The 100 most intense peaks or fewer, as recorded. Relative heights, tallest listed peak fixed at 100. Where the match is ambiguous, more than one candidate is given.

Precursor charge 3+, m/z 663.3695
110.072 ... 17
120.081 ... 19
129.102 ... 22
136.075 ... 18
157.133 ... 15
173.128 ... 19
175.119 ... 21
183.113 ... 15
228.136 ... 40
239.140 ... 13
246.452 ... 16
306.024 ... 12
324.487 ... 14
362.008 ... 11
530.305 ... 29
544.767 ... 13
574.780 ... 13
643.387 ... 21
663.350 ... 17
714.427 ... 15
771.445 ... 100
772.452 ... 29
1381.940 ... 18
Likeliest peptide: LNTYNDKALALGALQNIR, probable, 90%
Calculated monoisotopic mass: 1987.0851 Da; Precursor error: +0.8 ppm; Cleavages seen: 6 of 17; Protein match: Collagen alpha-1(XII) chain (COL12A1, Q99715); Species: Homo sapiens; Precursor neutral mass: 1987.087 Da; Residues whose order the peaks leave open: L1-N2, T3-L11, Q15-I17
Peak assignments:
136.075	imm(Y)
175.119	y(1)
228.136	b(2)
530.305	y(4)
643.387	y(5)
714.427	y(6)
771.445	y(7)
772.452	y(7) 13C

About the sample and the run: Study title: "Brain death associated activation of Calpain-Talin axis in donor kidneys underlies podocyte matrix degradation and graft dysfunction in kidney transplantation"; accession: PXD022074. The sample originates from Homo sapiens. Digestion was done with trypsin. MS/MS acquired on Q Exactive HF.